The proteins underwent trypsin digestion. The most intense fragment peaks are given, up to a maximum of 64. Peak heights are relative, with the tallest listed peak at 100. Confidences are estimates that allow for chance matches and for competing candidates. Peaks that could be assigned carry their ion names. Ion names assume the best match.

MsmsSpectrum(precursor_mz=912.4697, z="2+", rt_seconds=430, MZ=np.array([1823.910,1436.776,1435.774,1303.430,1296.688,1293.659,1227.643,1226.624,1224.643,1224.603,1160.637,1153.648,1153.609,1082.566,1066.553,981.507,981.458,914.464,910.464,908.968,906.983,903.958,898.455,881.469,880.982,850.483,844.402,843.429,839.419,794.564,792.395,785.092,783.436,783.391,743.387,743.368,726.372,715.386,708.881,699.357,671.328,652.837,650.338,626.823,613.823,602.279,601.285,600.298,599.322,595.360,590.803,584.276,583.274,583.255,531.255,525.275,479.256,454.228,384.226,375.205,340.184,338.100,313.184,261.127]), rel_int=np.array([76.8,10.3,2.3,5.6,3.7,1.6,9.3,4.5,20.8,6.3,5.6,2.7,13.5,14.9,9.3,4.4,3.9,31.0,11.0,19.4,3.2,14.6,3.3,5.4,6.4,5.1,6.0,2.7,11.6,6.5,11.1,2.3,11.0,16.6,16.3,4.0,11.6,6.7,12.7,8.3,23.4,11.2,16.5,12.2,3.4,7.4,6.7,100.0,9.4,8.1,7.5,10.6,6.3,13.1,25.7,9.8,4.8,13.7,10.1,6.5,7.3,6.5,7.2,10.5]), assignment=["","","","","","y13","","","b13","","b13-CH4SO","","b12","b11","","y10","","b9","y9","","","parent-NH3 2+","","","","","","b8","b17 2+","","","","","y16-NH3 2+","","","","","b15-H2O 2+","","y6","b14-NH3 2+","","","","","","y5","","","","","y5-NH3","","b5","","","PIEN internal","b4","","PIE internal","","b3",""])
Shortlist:
#1 LQAAM(ox)PSKAPAAAPIENQ (high)
PTMs: oxidation on M5
Chemical formula: C78H130N22O26S
Mass error: +0.1 ppm
Explained intensity: 48%
Measured neutral mass: 1822.925 Da
Stretches of unproven order: L1-A3, P6-K8, P10-A11, P14-N17